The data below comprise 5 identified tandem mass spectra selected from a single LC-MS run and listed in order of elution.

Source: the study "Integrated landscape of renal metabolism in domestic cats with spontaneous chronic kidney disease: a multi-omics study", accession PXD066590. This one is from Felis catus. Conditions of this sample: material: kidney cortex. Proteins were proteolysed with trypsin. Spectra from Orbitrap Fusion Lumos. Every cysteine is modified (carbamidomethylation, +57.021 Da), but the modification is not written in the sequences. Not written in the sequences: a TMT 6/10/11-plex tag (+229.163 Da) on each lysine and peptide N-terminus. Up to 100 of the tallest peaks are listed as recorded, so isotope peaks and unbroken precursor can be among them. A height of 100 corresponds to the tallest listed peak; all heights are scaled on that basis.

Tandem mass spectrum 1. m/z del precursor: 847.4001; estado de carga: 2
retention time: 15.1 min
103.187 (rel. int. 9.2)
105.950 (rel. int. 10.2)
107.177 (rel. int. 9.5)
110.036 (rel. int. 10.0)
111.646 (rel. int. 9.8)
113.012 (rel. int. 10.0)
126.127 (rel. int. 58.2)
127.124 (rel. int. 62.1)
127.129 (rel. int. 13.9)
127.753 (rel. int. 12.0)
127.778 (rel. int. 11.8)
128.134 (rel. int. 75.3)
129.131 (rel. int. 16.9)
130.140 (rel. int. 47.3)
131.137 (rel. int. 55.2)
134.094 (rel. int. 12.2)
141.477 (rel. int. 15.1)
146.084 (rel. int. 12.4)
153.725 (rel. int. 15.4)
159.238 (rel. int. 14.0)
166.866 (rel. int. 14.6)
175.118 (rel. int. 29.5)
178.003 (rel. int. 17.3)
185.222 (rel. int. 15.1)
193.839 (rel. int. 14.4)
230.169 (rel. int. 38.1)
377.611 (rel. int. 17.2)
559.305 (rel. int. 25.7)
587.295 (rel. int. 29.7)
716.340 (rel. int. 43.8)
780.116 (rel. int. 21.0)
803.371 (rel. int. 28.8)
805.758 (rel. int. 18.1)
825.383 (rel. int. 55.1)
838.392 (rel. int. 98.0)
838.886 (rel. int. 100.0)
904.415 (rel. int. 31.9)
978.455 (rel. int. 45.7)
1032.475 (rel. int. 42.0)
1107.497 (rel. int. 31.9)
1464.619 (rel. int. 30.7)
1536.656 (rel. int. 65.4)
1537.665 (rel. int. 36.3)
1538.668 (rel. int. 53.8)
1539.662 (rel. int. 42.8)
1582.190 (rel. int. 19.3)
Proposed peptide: GGNEESTQTGNAGSR 90%
PTMs: only the fixed ones
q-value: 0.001
Labelled peaks: 126.127 is tag reporter; 127.124 is tag reporter; 127.129 is tag reporter; 128.134 is tag reporter; 129.131 is tag reporter; 130.140 is tag reporter; 131.137 is tag reporter; 175.118 is y1; 230.169 is cleaved tag; 559.305 is a4; 587.295 is b4; 716.340 is b5; 803.371 is b6; 838.392 is p-H2O++; 838.886 is p-H2O++ isotope; 904.415 is b7; 978.455 is y10; 1032.475 is b8; 1107.497 is y11

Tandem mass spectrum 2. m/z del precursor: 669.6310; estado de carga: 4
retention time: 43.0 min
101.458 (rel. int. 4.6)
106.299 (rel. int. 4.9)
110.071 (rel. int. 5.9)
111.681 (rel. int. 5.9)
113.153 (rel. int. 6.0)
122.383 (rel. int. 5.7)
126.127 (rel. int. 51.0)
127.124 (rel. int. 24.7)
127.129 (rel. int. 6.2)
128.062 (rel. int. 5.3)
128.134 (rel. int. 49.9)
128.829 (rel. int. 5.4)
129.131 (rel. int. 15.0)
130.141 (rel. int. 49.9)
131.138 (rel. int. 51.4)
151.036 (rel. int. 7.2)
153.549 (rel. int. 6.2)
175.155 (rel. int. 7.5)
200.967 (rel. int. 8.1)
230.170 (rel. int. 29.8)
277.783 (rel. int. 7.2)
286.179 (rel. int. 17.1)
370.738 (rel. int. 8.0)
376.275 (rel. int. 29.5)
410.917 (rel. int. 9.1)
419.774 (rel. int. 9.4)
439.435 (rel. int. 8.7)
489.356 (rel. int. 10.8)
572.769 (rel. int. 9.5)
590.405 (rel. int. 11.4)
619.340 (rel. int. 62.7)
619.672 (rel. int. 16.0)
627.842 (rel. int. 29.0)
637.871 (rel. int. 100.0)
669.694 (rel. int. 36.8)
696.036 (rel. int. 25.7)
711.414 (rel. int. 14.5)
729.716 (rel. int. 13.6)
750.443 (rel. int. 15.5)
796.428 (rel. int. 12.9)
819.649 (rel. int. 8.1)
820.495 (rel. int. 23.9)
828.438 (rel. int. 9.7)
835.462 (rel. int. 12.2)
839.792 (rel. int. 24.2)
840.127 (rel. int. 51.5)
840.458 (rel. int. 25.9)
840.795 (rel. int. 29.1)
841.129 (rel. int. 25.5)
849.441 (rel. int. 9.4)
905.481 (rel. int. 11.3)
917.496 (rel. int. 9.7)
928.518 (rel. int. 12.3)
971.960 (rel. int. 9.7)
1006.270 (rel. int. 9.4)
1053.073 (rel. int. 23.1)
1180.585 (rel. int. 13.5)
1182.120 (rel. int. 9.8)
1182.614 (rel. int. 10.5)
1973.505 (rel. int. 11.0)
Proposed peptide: QGRPVVICDKEDTETIK 90%
PTMs: only the fixed ones
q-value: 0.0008
Source protein: glutamine--fructose-6-phosphate transaminase (isomerizing) (GFPT1, A0ABI7ZBA2)
Position in protein: 641-657
Labelled peaks: 126.127 is tag reporter; 127.124 is tag reporter; 127.129 is tag reporter; 128.134 is tag reporter; 129.131 is tag reporter; 130.141 is tag reporter; 131.138 is tag reporter; 230.170 is cleaved tag; 286.179 is b3++; 376.275 is y1; 489.356 is y2; 590.405 is y3; 619.340 is b12+++; 619.672 is b12+++ isotope; 627.842 is b9++; 696.036 is b14+++; 711.414 is y8++; 729.716 is b15+++; 750.443 is b5-NH3; 820.495 is y5; 905.481 is y11++; 1053.073 is y14++

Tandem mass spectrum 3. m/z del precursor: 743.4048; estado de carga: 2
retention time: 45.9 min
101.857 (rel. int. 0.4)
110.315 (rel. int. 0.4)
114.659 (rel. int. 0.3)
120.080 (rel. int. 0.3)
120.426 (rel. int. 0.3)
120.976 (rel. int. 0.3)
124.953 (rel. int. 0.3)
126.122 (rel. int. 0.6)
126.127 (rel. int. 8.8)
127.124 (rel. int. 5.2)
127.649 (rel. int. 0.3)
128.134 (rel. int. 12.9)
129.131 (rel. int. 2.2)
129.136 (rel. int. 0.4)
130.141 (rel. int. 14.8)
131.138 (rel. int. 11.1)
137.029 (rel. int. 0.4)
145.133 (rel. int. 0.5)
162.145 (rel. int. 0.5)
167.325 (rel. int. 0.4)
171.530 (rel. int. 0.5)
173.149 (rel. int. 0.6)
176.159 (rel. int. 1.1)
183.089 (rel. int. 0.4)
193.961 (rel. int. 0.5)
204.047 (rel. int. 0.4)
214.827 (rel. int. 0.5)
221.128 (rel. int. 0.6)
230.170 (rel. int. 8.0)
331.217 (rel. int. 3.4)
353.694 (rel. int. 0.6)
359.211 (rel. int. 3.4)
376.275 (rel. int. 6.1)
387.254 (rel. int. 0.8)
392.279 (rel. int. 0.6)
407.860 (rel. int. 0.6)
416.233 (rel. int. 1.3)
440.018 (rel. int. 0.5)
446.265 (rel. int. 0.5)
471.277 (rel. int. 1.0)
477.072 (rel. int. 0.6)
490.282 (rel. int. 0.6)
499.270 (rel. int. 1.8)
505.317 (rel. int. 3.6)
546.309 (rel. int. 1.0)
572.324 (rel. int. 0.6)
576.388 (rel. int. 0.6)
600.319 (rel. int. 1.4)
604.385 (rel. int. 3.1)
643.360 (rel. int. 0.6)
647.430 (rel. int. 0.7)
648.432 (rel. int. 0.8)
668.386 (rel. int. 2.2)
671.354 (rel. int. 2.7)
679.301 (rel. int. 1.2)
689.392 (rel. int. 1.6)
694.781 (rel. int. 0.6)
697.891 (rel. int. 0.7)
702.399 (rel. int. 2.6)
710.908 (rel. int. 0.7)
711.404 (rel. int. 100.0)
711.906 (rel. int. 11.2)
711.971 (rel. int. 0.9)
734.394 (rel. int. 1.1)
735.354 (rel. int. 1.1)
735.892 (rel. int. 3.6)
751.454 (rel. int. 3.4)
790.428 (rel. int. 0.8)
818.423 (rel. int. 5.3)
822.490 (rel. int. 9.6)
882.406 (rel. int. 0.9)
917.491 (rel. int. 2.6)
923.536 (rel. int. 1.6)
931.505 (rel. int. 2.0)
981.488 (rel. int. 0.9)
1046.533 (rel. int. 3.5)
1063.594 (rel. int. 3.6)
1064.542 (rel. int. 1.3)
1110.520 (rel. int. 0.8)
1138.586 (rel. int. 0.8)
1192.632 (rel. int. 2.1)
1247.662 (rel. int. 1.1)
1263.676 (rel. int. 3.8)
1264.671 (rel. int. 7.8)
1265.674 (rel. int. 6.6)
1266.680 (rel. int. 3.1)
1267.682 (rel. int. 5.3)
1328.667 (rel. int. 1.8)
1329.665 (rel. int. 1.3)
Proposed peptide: EGM[+15.9949]TAFVEK 99%
PTMs: oxidation on M3
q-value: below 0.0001
Source protein: Enoyl-CoA hydratase, mitochondrial (A0ABI7X9J1)
Position in protein: 498-506
Labelled peaks: 120.080 is immonium F; 126.122 is tag reporter; 126.127 is tag reporter; 127.124 is tag reporter; 128.134 is tag reporter; 129.131 is tag reporter; 129.136 is tag reporter; 130.141 is tag reporter; 131.138 is tag reporter; 230.170 is cleaved tag; 331.217 is a1; 359.211 is b1; 376.275 is y1; 416.233 is b2; 499.270 is b3-CH4SO; 505.317 is y2; 600.319 is b4-CH4SO; 604.385 is y3; 671.354 is b5-CH4SO; 711.404 is p-CH4SO++; 711.906 is p-CH4SO++ isotope; 734.394 is p-H2O++; 735.354 is b5; 751.454 is y4; 818.423 is b6-CH4SO; 822.490 is y5; 917.491 is b7-CH4SO; 923.536 is y6; 981.488 is b7; 1046.533 is b8-CH4SO; 1063.594 is y8-CH4SO

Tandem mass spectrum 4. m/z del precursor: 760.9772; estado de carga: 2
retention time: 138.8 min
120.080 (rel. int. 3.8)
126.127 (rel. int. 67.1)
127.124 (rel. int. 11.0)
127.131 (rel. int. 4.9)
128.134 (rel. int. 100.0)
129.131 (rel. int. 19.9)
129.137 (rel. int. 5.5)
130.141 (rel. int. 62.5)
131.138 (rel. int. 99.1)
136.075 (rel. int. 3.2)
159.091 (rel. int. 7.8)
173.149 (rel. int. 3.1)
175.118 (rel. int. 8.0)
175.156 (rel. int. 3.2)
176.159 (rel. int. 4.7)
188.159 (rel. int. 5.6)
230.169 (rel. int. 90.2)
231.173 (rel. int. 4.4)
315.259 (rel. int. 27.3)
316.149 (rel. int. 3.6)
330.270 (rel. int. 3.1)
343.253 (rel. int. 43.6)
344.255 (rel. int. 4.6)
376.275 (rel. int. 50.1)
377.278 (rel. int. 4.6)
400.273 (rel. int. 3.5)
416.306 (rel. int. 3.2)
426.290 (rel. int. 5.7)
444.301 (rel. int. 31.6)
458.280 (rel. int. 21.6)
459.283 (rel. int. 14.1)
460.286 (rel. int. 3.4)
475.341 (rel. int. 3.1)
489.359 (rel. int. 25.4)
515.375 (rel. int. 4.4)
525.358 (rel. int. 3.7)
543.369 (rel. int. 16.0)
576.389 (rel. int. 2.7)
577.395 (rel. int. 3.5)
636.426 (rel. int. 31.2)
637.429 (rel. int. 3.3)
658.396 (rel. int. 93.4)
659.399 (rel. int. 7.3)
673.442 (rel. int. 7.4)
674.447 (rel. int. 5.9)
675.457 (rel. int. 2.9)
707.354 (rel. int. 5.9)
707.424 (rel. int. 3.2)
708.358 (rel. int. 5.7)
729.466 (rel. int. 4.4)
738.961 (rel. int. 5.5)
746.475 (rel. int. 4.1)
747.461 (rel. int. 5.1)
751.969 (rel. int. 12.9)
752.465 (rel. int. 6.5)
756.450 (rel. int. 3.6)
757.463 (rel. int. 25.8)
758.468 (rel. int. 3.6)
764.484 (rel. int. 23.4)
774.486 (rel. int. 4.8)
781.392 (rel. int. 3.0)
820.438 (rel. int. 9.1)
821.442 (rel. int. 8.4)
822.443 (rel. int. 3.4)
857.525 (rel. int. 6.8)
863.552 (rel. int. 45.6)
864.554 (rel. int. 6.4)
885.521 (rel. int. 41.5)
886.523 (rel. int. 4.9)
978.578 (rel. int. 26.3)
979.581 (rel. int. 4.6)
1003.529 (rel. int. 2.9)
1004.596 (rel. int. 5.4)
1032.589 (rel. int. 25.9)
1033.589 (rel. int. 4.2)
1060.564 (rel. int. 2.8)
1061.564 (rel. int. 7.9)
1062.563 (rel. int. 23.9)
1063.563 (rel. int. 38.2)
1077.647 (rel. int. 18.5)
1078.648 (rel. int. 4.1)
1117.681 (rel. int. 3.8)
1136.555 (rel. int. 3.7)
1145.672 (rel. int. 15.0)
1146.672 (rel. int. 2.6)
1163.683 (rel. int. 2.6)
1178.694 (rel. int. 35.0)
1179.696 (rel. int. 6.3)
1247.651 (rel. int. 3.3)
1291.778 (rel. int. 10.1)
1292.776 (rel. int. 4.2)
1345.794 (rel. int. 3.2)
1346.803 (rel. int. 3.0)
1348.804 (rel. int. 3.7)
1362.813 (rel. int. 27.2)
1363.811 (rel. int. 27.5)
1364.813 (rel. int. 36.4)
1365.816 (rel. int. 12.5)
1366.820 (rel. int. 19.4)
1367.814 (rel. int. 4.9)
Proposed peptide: LTVDVQFLK 99%
PTMs: only the fixed ones
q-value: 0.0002
Source protein: N-acylethanolamine-hydrolyzing acid amidase (NAAA, A0ABI7X3X2)
Position in protein: 154-162
Labelled peaks: 120.080 is immonium F; 126.127 is tag reporter; 127.124 is tag reporter; 127.131 is tag reporter; 128.134 is tag reporter; 129.131 is tag reporter; 129.137 is tag reporter; 130.141 is tag reporter; 131.138 is tag reporter; 230.169 is cleaved tag; 231.173 is cleaved tag isotope; 315.259 is a1; 316.149 is internal TVD; 343.253 is b1; 344.255 is b1 isotope; 376.275 is y1; 377.278 is y1 isotope; 416.306 is a2; 426.290 is b2-H2O; 444.301 is b2; 489.359 is y2; 515.375 is a3; 525.358 is b3-H2O; 543.369 is b3; 636.426 is y3; 637.429 is y3 isotope; 658.396 is b4; 659.399 is b4 isotope; 729.466 is a5; 746.475 is y4-H2O; 747.461 is y4-NH3; 751.969 is p-H2O++; 752.465 is p-H2O++ isotope; 757.463 is b5; 758.468 is b5 isotope; 764.484 is y4; 857.525 is a6; 863.552 is y5; 864.554 is y5 isotope; 885.521 is b6; 886.523 is b6 isotope; 978.578 is y6; 979.581 is y6 isotope; 1004.596 is a7; 1032.589 is b7; 1033.589 is b7 isotope; 1077.647 is y7; 1078.648 is y7 isotope; 1117.681 is a8; 1145.672 is b8; 1146.672 is b8 isotope; 1178.694 is y8; 1179.696 is y8 isotope

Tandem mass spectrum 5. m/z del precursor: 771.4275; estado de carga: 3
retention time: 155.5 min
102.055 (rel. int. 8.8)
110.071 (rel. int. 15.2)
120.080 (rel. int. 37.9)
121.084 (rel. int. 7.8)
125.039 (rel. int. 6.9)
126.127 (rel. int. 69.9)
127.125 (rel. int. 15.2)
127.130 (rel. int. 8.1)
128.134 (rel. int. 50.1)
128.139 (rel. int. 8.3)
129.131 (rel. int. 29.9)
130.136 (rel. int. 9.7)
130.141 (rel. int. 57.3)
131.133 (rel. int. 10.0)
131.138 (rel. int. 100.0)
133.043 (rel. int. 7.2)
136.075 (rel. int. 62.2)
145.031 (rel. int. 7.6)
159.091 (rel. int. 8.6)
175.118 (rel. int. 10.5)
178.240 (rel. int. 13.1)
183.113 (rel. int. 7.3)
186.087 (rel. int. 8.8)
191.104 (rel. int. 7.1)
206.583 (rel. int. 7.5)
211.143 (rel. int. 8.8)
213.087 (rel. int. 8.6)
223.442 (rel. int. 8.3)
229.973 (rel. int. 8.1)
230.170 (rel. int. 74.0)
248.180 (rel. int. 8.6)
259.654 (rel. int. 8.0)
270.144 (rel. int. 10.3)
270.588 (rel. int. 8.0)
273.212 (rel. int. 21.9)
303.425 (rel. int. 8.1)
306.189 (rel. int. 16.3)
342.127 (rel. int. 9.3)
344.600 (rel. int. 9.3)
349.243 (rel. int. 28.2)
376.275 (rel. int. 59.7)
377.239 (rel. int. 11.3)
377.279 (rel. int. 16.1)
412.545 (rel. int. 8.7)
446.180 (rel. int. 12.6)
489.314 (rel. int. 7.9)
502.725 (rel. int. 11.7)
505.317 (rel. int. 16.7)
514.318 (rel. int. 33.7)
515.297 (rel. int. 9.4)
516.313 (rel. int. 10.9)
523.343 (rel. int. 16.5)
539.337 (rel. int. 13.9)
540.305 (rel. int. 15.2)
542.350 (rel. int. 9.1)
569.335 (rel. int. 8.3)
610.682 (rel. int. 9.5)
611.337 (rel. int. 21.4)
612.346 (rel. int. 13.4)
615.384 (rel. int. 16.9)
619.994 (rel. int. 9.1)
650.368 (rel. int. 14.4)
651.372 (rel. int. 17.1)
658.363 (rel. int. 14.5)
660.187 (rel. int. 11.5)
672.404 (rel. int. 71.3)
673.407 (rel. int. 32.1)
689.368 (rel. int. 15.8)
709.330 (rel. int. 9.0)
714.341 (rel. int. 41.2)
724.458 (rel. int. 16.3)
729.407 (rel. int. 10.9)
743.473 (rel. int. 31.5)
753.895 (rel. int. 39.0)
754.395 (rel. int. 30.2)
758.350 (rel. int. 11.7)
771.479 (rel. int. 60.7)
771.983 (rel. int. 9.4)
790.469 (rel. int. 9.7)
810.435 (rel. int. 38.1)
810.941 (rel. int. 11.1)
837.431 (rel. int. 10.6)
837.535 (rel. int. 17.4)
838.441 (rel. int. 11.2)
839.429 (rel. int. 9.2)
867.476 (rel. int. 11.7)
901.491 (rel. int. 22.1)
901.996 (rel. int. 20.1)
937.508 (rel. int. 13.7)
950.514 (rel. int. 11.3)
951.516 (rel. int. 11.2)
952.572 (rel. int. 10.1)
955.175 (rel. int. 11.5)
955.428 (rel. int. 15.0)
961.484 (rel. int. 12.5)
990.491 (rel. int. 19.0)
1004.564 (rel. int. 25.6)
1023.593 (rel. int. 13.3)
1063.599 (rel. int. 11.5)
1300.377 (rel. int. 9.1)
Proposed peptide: GVQPLLDAVTVYLPSPEER 90%
PTMs: only the fixed ones
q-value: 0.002
Source protein: Ribosome-releasing factor 2, mitochondrial (GFM2, A0ABI7ZTE2)
Position in protein: 337-355
Labelled peaks: 102.055 is immonium E; 126.127 is tag reporter; 127.125 is tag reporter; 127.130 is tag reporter; 128.134 is tag reporter; 128.139 is tag reporter; 129.131 is tag reporter; 130.136 is tag reporter; 130.141 is tag reporter; 131.133 is tag reporter; 131.138 is tag reporter; 136.075 is immonium Y; 175.118 is y1; 230.170 is cleaved tag; 514.318 is b3; 714.341 is y6; 724.458 is b5; 837.535 is b6; 952.572 is b7; 990.491 is y8; 1023.593 is b8